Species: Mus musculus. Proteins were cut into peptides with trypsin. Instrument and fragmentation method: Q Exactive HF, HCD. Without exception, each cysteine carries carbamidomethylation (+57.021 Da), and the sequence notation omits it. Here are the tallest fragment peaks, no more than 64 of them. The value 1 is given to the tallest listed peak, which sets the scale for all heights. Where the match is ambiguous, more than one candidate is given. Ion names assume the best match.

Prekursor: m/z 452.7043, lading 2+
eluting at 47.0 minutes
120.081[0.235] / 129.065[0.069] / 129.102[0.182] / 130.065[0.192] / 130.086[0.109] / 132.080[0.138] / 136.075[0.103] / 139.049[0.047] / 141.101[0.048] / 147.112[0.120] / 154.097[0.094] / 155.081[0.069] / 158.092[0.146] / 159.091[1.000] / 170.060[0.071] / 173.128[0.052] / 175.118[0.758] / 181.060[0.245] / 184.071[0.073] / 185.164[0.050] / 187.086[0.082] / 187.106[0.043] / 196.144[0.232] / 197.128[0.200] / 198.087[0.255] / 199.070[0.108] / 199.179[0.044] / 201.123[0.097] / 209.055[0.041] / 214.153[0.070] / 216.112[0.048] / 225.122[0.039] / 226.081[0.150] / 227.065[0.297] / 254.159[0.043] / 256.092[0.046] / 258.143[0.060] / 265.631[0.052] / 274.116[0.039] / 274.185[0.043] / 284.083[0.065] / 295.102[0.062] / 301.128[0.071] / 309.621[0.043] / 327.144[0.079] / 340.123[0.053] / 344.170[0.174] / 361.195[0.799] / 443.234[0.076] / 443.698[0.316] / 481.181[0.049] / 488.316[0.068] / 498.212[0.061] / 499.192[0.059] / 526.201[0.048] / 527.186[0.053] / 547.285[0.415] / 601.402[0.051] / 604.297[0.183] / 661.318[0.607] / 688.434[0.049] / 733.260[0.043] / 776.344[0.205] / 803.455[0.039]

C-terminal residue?
Arginine [R].

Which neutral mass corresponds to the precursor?
Applying (m/z − 1.00728) × 2 yields 903.394 Da.

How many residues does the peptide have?
The peptide has 7 residues.

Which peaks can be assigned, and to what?
* 158.092 = y1-NH3
* 159.091 = Imm-W
* 175.118 = y1
* 226.081 = b2-H2O
* 227.065 = b2-NH3
* 284.083 = b3-NH3
* 301.128 = int. GGW
* 340.123 = b4-H2O
* 344.170 = y2-NH3
* 361.195 = y2
* 443.698 = parent-H2O^2
* 526.201 = b5-H2O
* 527.186 = b5-NH3
* 604.297 = y4
* 661.318 = y5
* 776.344 = y6

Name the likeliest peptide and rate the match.
QDGGWWR (confidence 99%)

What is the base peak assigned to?
At m/z 159.091: Imm-W, corresponding to the immonium ion of tryptophan.